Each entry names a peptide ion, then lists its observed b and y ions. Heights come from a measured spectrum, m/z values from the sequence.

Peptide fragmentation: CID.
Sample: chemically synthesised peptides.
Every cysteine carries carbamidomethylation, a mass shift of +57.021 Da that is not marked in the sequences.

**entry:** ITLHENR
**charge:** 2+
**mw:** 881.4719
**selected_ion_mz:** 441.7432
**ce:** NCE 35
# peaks
175.12 20 y1;
215.14 120 b2;
278.14 360 y4^2+;
289.16 280 y2;
334.68 999 y5^2+;
385.20 689 y6^2+;
418.20 340 y3;
465.28 90 b4;
555.26 639 y4;
594.32 170 b5;
668.35 529 y5;
708.37 20 b6;
769.40 100 y6

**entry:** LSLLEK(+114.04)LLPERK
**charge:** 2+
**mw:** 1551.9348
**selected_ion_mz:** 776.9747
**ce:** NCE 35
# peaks
303.21 80 y2;
314.21 70 b3;
399.74 40 b6^2+;
427.29 30 b4;
432.26 30 y3;
456.28 20 b7^2+;
499.31 30 y7^2+;
512.82 10 b8^2+;
529.31 999 y4;
556.33 30 b5;
561.35 20 b9^2+;
563.83 90 y8^2+;
620.37 100 y9^2+;
625.87 40 b10^2+;
642.39 340 y5;
676.92 110 y10^2+;
703.92 80 b11^2+;
720.43 140 y11^2+;
755.48 280 y6;
798.47 90 b6;
911.56 160 b7;
997.62 170 y7;
1024.64 539 b8;
1121.69 20 b9;
1126.66 180 y8;
1239.74 60 y9;
1250.74 80 b10;
1406.84 20 b11

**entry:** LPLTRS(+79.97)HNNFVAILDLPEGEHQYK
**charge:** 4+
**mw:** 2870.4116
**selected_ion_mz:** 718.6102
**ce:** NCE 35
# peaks
288.15 20 y4^2+;
310.18 30 y2;
324.23 10 b3;
329.82 10 y8^3+;
333.83 10 b8^3+;
371.84 10 b9^3+;
381.18 30 y6^2+;
420.87 30 b10^3+;
425.28 10 b4;
438.23 30 y3;
443.22 20 b7^2+;
445.70 20 y7^2+;
453.89 20 b11^3+;
477.57 20 b12^3+;
481.25 20 y12^3+;
494.23 719 y8^2+;
500.24 50 b8^2+;
504.93 20 y13^3+;
515.26 20 b13^3+;
537.95 10 y14^3+;
550.77 340 y9^2+;
552.96 30 b14^3+;
557.26 70 b9^2+;
575.29 90 y4;
581.38 130 b5;
586.97 50 y15^3+;
591.30 30 b15^3+;
608.29 80 y10^2+;
624.99 70 y16^3+;
629.00 40 b16^3+;
630.80 240 b10^2+;
661.35 120 b17^3+;
663.00 60 y17^3+;
664.83 70 y11^2+;
680.33 210 b11^2+;
704.34 90 y5;
723.37 60 b19^3+;
748.38 30 b6;
756.89 120 y13^2+;
761.36 160 y6;
764.35 50 y19^3+;
766.38 20 b20^3+;
772.39 130 b13^2+;
806.42 190 y14^2+;
812.07 60 b21^3+;
816.39 30 y20^3+;
828.93 150 b14^2+;
850.07 90 y21^3+;
879.96 120 y15^2+;
885.43 30 b7;
886.45 999 b15^2+;
887.77 370 y22^3+;
890.40 100 y7;
920.12 40 y23^3+;
936.98 60 y16^2+;
942.99 330 b16^2+;
987.45 450 y8;
991.52 40 b17^2+;
994.00 20 y17^2+;
999.48 20 b8;
1056.04 10 b18^2+;
1062.53 10 y18^2+;
1100.54 40 y9;
1113.52 10 b9;
1215.56 40 y10

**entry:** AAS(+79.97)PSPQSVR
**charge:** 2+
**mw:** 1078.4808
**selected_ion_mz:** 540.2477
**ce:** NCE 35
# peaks
175.12 120 y1;
274.19 70 y2;
293.67 70 y5^2+;
310.08 549 b3;
337.19 30 y6^2+;
361.22 250 y3;
385.71 210 y7^2+;
469.21 729 y8^2+;
489.28 30 y4;
494.16 120 b5;
504.73 100 y9^2+;
586.33 589 y5;
673.36 110 y6;
719.28 60 b7;
770.42 999 y7;
905.38 40 b9;
937.41 60 y8

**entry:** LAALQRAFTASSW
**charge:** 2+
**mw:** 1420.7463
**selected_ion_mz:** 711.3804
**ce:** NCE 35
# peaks
205.10 73 y1;
256.17 29 b3;
292.13 279 y2;
327.21 15 b6^2+;
369.25 29 b4;
379.16 235 y3;
450.20 132 y4;
463.23 15 y8^2+;
486.78 59 b9^2+;
497.31 73 b5;
522.30 103 b10^2+;
527.26 323 y9^2+;
551.25 470 y5;
565.82 220 b11^2+;
583.80 88 y10^2+;
609.34 279 b12^2+;
619.32 88 y11^2+;
653.41 426 b6;
654.84 206 y12^2+;
698.31 191 y6;
724.45 250 b7;
769.35 147 y7;
871.51 970 b8;
925.45 132 y8;
972.56 500 b9;
1043.60 999 b10;
1053.51 132 y9;
1130.63 543 b11;
1166.60 44 y10;
1217.66 191 b12;
1237.63 59 y11

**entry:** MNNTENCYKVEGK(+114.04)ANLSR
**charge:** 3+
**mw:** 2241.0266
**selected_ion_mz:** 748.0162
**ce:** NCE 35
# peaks
245.14 20 y4^2+;
246.09 140 b2;
262.15 80 y2;
360.13 60 b3;
375.24 70 y3;
401.73 40 y6^2+;
430.24 170 y7^2+;
461.18 60 b4;
489.28 280 y4;
494.76 60 y8^2+;
544.30 110 y9^2+;
560.32 440 y5;
578.23 30 b9^2+;
590.22 70 b5;
608.34 310 y10^2+;
627.77 90 b10^2+;
689.88 160 y11^2+;
692.29 150 b11^2+;
704.27 549 b6;
720.80 70 b12^2+;
769.89 280 y12^2+;
802.45 80 y6;
826.91 999 y13^2+;
841.87 90 b13^2+;
859.47 569 y7;
864.30 20 b7;
877.39 120 b14^2+;
891.43 509 y14^2+;
934.41 110 b15^2+;
941.96 929 y15^2+;
988.52 300 y8;
990.95 480 b16^2+;
998.98 749 y16^2+;
1027.36 30 b8;
1034.46 70 b17^2+;
1056.00 480 y17^2+;
1087.59 110 y9;
1155.46 60 b9;
1254.52 60 b10;
1383.57 40 b11

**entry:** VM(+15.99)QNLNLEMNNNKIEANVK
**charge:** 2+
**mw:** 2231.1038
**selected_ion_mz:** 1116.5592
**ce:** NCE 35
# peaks
360.22 71 y3;
431.26 357 y4;
489.21 71 b4;
560.30 714 y5;
602.30 214 b5;
673.39 428 y6;
716.34 143 b6;
801.48 214 y7;
815.91 143 y14^2+;
829.42 285 b7;
872.46 143 y15^2+;
915.53 285 y8;
929.48 143 y16^2+;
958.47 214 b8;
993.51 571 y17^2+;
1029.57 285 y9;
1043.51 500 b18^2+;
1089.51 428 b9;
1143.61 500 y10;
1274.65 999 y11;
1317.59 71 b11;
1403.69 999 y12;
1516.78 428 y13;
1559.73 71 b13;
1630.82 642 y14;
1672.81 357 b14;
1743.91 143 y15;
1801.86 357 b15

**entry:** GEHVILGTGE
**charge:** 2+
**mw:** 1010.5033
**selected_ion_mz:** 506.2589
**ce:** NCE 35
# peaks
148.06 80 y1;
187.07 90 b2;
205.08 569 y2;
306.13 160 y3;
324.13 60 b3;
325.19 10 b6^2+;
363.15 519 y4;
404.22 70 b8^2+;
413.23 20 y8^2+;
423.20 519 b4;
432.73 140 b9^2+;
476.24 879 y5;
477.75 160 y9^2+;
536.28 779 b5;
589.32 130 y6;
649.37 999 b6;
688.39 40 y7;
706.39 280 b7;
807.44 939 b8;
825.45 20 y8;
864.46 290 b9